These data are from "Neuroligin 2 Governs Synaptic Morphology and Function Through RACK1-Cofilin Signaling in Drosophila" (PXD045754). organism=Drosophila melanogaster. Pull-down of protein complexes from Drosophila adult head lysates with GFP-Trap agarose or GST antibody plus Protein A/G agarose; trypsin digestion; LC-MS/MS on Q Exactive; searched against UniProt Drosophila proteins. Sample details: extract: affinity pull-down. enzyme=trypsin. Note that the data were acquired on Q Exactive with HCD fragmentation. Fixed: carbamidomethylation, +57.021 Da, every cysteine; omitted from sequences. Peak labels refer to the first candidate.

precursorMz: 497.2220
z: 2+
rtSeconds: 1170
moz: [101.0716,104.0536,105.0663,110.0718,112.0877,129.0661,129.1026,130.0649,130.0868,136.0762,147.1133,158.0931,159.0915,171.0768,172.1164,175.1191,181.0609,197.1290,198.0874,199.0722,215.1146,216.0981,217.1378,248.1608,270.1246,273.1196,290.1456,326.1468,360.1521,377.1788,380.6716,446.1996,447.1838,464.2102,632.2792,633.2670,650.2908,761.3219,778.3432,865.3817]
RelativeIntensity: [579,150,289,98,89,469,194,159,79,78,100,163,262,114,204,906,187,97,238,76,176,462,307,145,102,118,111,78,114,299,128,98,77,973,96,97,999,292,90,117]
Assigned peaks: 101.07 = a2+, 112.09 = imm(R-NH3), 129.07 = b2+, 158.09 = y1-NH3+, 159.09 = imm(W), 175.12 = y1+, 198.09 = b3-H2O+, 216.10 = b3+, 273.12 = y2-NH3+, 290.15 = y2+, 326.15 = b4-H2O+, 360.15 = y3-NH3+, 377.18 = y3+, 380.67 = y6-H2O++, 446.20 = y4-H2O+, 447.18 = y4-NH3+, 464.21 = y4+, 632.28 = y5-H2O+, 633.27 = y5-NH3+, 650.29 = y5+, 761.32 = y6-NH3+, 778.34 = y6+, 865.38 = y7+
Call: GASQWSSDR
Assignment confidence: 99%
Mods: none; Molecular formula: C40H60N14O16; Mass error: -1.7 ppm; Cleavages seen: 7 of 8; From protein: Dymeclin (CG8230, Q7KNA0); Protein's organism: Drosophila melanogaster; Measured neutral mass: 992.429 Da; Stretches of unproven order: G1-A2